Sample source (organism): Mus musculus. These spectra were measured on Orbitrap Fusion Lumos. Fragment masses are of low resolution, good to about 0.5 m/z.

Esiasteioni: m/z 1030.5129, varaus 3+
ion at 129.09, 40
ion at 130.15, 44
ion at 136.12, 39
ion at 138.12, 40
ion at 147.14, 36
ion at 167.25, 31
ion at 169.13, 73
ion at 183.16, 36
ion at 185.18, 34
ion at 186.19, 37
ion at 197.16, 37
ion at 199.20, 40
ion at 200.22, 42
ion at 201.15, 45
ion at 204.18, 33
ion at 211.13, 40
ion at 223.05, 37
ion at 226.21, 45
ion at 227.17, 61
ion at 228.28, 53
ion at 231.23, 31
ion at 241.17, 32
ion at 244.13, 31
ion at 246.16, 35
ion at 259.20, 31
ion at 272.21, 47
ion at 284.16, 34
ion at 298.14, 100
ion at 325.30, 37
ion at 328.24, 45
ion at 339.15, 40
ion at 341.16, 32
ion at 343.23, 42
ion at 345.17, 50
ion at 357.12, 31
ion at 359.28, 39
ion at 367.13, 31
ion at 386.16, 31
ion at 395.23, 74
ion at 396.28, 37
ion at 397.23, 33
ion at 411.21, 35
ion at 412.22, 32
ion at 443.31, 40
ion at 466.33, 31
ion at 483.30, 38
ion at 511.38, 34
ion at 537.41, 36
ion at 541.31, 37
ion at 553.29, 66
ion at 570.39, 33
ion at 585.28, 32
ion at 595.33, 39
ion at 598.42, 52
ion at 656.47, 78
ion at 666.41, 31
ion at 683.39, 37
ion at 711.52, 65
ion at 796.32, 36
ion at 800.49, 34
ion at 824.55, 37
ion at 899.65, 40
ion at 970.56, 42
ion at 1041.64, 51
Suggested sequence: unidentified
Precursor neutral mass: 3088.517 Da